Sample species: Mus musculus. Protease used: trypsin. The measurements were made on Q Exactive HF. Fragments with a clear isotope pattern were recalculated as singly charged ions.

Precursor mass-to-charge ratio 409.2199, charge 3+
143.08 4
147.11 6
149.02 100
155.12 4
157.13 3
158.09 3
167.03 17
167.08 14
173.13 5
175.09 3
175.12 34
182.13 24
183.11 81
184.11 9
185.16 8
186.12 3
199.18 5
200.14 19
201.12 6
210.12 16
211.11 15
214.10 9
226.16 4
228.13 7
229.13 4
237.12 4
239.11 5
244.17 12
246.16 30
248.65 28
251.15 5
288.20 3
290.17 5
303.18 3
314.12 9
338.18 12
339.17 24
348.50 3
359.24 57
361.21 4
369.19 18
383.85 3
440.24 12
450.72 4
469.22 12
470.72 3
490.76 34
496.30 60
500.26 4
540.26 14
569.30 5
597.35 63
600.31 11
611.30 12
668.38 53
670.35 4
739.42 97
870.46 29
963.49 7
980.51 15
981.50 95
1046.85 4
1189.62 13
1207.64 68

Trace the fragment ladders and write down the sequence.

Neutral mass 1224.638 Da (precursor m/z 409.2199, 3+).

y ladder (C-terminus first), start = water + proton (19.018):
y1 175.12: +156.10 = R
y2 246.16: +71.04 = A
y3 359.24: +113.08 = L/I
y4 496.30: +137.06 = H
y5 597.35: +101.05 = T
y6 668.38: +71.03 = A
y7 739.42: +71.04 = A
y8 870.46: +131.04 = M
How far from the last y ion to MH+? 355.19 = a gap, not read here

Together the steps give <gap 355.19>MAATHLAR, with each open stretch written as its mass. Any L could be I.

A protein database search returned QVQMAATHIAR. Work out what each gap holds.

355.19 = QVQ (calculated 355.186)
The whole peptide comes to 1224.640 Da, against 1224.638 measured.

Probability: 99%
Matched peaks: 175.12 -> y1 | 246.16 -> y2 | 359.24 -> y3 | 496.30 -> y4 | 248.65 -> y4++ | 597.35 -> y5 | 668.38 -> y6 | 739.42 -> y7 | 870.46 -> y8 | 228.13 -> b2 | 158.09 -> y1-NH3 | 229.13 -> y2-NH3 | 290.17 -> y5-H2O++ | 361.21 -> y7-H2O++ | 981.50 -> y9-NH3 | 210.12 -> b2-H2O | 211.11 -> b2-NH3 | 338.18 -> b3-H2O | 339.17 -> b3-NH3 | 469.22 -> b4-H2O | 540.26 -> b5-H2O | 611.30 -> b6-H2O | 200.14 -> a2 | 143.08 -> internal-AA | 239.11 -> internal-TH | 251.15 -> internal-HI